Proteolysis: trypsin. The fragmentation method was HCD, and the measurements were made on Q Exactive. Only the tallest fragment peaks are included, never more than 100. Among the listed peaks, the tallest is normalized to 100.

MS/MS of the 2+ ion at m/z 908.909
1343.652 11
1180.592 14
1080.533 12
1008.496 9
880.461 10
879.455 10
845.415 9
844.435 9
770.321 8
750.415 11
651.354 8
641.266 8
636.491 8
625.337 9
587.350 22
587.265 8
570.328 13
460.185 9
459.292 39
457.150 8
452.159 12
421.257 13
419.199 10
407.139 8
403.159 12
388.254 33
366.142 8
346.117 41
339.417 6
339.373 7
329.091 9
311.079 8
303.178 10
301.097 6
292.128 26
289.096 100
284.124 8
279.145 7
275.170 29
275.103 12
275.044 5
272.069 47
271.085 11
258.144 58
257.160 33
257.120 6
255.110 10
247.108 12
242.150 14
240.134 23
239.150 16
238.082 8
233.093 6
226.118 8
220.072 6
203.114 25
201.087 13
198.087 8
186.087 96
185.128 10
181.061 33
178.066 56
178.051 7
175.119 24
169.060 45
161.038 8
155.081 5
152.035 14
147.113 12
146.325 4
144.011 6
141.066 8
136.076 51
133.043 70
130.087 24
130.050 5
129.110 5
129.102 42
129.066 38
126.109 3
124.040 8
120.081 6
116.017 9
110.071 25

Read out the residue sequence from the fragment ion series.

Neutral mass 1815.803 Da (precursor m/z 908.909, 2+).

Beginning at water plus a proton (19.018), read the y ions from the C-terminus:
y1 147.113: +128.095 = K
y2 275.170: +128.057 = Q
y3 388.254: +113.084 = L/I
y4 459.292: +71.038 = A
y5 587.350: +128.058 = Q
y6 750.415: +163.065 = Y
y7 879.455: +129.040 = E
y8 1008.496: +129.041 = E
y10 1180.592: +172.096 = possibly A + T (order not shown)
y11 1343.652: +163.060 = Y
Going from the last y ion to the whole peptide (MH+): 473.16 = a gap, not read here

b series, read from the N-terminus, starting from a proton (1.007):
b2 186.087: +185.080 = possibly A + N, or G + Q (order not shown)
b3 346.117: +160.030 = C(+57.02)

Across the two ladders, b 346.117 to the complement of y 1343.652: 128.05 = Q

These singly charged ions give only part of the sequence: [185.080 Da]C[+57.0215]QY[172.096 Da]EEYQALQK. Each L may be isoleucine.

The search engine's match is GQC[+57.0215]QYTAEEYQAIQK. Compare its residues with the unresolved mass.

Gap 185.080 -> GQ (185.080)
Gap 172.096 -> TA (172.085)
Whole peptide: calculated 1815.810 Da, measured 1815.803.

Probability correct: 0.99
Annotation:
ion	m/z
y(1)-H2O	129.102
y(1)-NH3	130.087
imm. C(cam)	133.043
imm. Y	136.076
y(1)	147.113
b(2)-NH3	169.060
b(2)	186.087
y(2)-H2O	257.160
y(2)-NH3	258.144
y(2)	275.170
b(3)-NH3	329.091
b(3)	346.117
y(3)	388.254
internal C[+57.0215]QY	452.159
b(4)-NH3	457.150
y(4)	459.292
y(5)-NH3	570.328
y(5)	587.350
y(6)	750.415
y(7)	879.455
y(7) isotope	880.461
y(8)	1008.496
y(10)	1180.592
y(11)	1343.652